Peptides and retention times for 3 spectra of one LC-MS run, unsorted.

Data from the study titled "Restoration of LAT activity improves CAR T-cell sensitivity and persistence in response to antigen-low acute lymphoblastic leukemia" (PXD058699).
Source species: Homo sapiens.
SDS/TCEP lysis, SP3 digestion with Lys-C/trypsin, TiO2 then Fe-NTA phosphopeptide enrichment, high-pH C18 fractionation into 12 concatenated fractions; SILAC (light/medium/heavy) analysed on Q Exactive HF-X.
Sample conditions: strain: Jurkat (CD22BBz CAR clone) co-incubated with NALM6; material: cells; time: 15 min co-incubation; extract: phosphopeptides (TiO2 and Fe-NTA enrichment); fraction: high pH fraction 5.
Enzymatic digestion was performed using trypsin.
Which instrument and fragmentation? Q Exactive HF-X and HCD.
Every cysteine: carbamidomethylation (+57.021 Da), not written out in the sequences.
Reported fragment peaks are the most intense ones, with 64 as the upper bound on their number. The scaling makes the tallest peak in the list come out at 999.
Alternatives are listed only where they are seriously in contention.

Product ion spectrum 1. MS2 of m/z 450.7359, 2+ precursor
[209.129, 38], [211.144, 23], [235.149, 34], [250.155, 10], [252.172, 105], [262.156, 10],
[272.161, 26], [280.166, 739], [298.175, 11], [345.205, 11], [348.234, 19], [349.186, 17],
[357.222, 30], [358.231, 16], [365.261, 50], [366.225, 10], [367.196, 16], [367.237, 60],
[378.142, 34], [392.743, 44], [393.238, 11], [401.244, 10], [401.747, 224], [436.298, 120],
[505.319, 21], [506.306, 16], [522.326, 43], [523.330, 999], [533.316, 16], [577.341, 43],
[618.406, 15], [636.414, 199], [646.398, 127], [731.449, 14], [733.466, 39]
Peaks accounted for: internal PL (211.144) | y2-NH3 (235.149) | internal LSA (272.161) | b3-H3PO4 (280.166) | internal PLS (298.175) | y3-NH3 (348.234) | y7-H2O²⁺ (358.231) | y3 (365.261) | b4-H3PO4 (367.196) | y7²⁺ (367.237) | b3 (378.142) | p-H3PO4²⁺ (401.747) | y4 (436.298) | y5-H2O (505.319) | y5-NH3 (506.306) | y5 (523.330) | y6-H2O (618.406) | y6 (636.414) | y7 (733.466)
Peptide: S[Phospho]PLSALAR[Label:13C(6)]
Reliability: high
RT: 57.8 min

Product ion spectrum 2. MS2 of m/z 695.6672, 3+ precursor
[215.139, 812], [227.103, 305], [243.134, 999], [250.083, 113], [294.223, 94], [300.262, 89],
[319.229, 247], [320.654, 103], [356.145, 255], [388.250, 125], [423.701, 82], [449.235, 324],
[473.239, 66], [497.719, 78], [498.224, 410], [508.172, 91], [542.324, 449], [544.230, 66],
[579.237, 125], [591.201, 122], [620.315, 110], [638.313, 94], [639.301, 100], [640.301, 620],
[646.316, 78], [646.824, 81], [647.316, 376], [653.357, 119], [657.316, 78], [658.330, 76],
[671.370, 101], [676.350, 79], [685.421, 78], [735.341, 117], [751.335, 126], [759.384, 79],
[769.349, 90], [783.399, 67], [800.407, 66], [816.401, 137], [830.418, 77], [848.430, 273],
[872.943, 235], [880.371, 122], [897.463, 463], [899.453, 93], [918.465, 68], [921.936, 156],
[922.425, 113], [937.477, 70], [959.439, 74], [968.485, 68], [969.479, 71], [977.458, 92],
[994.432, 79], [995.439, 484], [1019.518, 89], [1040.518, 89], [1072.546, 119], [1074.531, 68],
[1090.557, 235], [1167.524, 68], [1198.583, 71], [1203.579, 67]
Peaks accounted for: a2 (215.139) | internal PE (227.103) | b2 (243.134) | y3 (319.229) | y6²⁺ (320.654) | internal PEE (356.145) | y4-H3PO4 (388.250) | y9-H3PO4²⁺ (449.235) | y9²⁺ (498.224) | y6-H3PO4 (542.324) | b6-H2O (639.301) | y6 (640.301) | y7-H3PO4 (671.370) | y7-H2O (751.335) | y7 (769.349) | y8-H3PO4 (800.407) | y16-H3PO4²⁺ (816.401) | y17-H3PO4²⁺ (872.943) | y8-H2O (880.371) | y9-H3PO4 (897.463) | b8 (918.465) | y17²⁺ (921.936) | y18-H2O²⁺ (977.458) | y9 (995.439) | b9 (1019.518) | b10-H2O (1072.546) | b10 (1090.557) | y11 (1167.524) | y12-H3PO4 (1198.583)
Peptide: LELDGEK[Label:2H(4)]ETAPEEPGS[Phospho]PAK[Label:2H(4)]
Reliability: high
RT: 53.4 min

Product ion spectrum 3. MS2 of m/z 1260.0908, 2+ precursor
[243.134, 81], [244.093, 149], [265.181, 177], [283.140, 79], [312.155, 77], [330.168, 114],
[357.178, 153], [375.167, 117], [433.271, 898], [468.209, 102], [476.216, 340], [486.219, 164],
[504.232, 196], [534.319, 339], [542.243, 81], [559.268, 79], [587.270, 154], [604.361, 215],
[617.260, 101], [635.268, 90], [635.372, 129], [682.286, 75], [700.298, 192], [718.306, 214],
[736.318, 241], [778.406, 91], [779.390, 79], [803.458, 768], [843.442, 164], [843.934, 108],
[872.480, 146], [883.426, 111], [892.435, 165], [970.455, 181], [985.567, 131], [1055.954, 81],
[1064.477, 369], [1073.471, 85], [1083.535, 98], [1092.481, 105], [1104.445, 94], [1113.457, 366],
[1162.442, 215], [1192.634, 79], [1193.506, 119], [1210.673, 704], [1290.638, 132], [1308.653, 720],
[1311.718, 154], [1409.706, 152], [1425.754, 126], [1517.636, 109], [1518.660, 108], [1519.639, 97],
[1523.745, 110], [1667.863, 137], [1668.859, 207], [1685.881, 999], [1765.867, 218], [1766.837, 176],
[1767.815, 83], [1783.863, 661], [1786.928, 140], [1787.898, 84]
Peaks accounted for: internal LE (243.134) | b3-H2O (244.093) | y2 (265.181) | internal PAN (283.140) | internal SLE-H2O (312.155) | internal SLE (330.168) | b4-H2O (357.178) | internal PYN (375.167) | y4 (433.271) | internal TPYN (476.216) | b5-H2O (486.219) | b5 (504.232) | y5 (534.319) | b6-H2O (617.260) | b6 (635.268) | y6 (635.372) | b7-H2O (718.306) | b7 (736.318) | y8 (803.458) | y16-H3PO4²⁺ (843.442) | y9-H3PO4 (872.480) | y16-H2O²⁺ (883.426) | y16²⁺ (892.435) | y9 (970.455) | y10-H3PO4 (985.567) | y19-NH3²⁺ (1064.477) | y10 (1083.535) | b10-H2O (1092.481) | b11-H2O (1193.506) | y12-H3PO4 (1210.673) | y12-H2O (1290.638) | y12 (1308.653) | y13-H3PO4 (1311.718) | y13 (1409.706) | y14-H3PO4 (1425.754) | y14 (1523.745) | y16-H3PO4 (1685.881) | y16-H2O (1765.867) | y16-NH3 (1766.837) | y16 (1783.863) | y17-H3PO4 (1786.928)
Peptide: SSSLEMTPYNTPQLS[Phospho]PATTPANK[Label:2H(4)]
Reliability: high
RT: 85.8 min